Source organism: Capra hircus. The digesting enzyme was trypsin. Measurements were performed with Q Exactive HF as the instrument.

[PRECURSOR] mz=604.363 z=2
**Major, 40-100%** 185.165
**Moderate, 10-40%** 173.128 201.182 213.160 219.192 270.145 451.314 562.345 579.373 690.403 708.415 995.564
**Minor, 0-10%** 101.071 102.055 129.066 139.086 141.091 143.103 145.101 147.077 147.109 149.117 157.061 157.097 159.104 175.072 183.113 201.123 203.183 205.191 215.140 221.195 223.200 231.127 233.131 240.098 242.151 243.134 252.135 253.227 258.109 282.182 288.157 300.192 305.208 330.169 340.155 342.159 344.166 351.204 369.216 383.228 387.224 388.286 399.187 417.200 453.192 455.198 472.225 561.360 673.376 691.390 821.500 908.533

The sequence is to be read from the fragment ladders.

The precursor ion (m/z 604.363, charge 2+) has a neutral mass of 1206.711 Da.

y ions read from the C-terminal end; the starting point is water plus a proton (19.018):
y1 451.314: +432.296 = K(+304.21)
y2 579.373: +128.059 = Q
y3 708.415: +129.042 = E
y4 821.500: +113.085 = L/I
y5 908.533: +87.033 = S
y6 995.564: +87.031 = S
Going from the last y ion to the whole peptide (MH+): 212.15 = a gap, perhaps L/I + V

b ions: N-terminus first, starting mass one proton (1.007):
b2 213.160: +212.153 = a gap, perhaps L/I + V
b3 300.192: +87.032 = S
b4 387.224: +87.032 = S

So far the sequence reads (212.153 Da)SSLEQK(itraq8), with masses in place of the unread parts. Each L may be isoleucine.

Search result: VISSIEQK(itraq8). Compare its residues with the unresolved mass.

The gap of 212.153 is VI, calculated 212.152.
The whole peptide comes to 1206.713 Da, against 1206.711 measured.

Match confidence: high, 90%
Other contenders: VLSSIEQK(itraq8), very low, 5%
Assigned peaks (first sequence):
101.071 Q immonium
102.055 E immonium
147.077 internal-SS-CO
157.061 internal-SS-H2O
173.128 internal-IS-CO
175.072 internal-SS
183.113 internal-IS-H2O
185.165 a2
201.123 internal-IS
213.160 b2
215.140 internal-IE-CO
240.098 internal-EQ-H2O
243.134 internal-IE
258.109 internal-EQ
270.145 internal-ISS-H2O
282.182 b3-H2O
288.157 internal-ISS
300.192 b3
369.216 b4-H2O
387.224 b4
451.314 y1
561.360 y2-H2O
562.345 y2-NH3
579.373 y2
690.403 y3-H2O
691.390 y3-NH3
708.415 y3
821.500 y4
908.533 y5
995.564 y6